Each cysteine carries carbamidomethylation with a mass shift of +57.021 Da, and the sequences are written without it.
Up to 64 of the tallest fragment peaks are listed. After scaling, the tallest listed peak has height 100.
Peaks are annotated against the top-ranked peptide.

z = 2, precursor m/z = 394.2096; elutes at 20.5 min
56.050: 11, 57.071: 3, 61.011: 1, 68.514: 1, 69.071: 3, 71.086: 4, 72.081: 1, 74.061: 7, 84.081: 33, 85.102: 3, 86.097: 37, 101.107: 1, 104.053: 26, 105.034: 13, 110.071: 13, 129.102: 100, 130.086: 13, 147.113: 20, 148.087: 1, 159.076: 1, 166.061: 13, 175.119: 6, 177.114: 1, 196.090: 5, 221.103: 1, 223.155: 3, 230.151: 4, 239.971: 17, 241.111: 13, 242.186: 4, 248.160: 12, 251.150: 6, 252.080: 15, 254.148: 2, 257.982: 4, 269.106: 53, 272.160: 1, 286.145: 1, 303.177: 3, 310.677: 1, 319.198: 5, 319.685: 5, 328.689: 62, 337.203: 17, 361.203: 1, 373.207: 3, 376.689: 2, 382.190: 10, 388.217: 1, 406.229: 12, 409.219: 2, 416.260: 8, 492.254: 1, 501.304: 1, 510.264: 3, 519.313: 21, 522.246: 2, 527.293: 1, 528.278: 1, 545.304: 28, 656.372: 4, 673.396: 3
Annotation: 74.06 is imm. T; 84.08 is imm. K-17; 86.10 is imm. L/I; 101.11 is imm. K; 104.05 is imm. M; 110.07 is imm. H; 129.10 is y1-18; 130.09 is y1-17; 147.11 is y1; 159.08 is internal SA; 223.16 is internal HL-28; 230.15 is y2-18; 241.11 is a2; 248.16 is y2; 251.15 is internal HL; 254.15 is internal LSA-18; 269.11 is b2; 272.16 is internal LSA; 319.20 is y3; 319.69 is y6-18^2; 328.69 is y6^2; 373.21 is internal LSAT; 382.19 is b3; 388.22 is y4-18; 406.23 is y4; 409.22 is internal HLSA; 501.30 is y5-18; 519.31 is y5; 522.25 is b5-18; 656.37 is y6
Proposed peptides:
- MHLSATK: 99%
Modifications: none | Chemical formula: C33H58N10O10S | Theoretical neutral mass: 786.4058 Da | Backbone bonds with an ion: 6 of 6 | Residues whose order the peaks leave open: none

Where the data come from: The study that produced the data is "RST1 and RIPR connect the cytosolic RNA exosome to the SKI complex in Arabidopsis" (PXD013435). Material from Arabidopsis thaliana was analysed. Recorded for this sample: strain: Col-0; material: flower buds. Peptides were generated by digestion with trypsin. MS used: Q Exactive.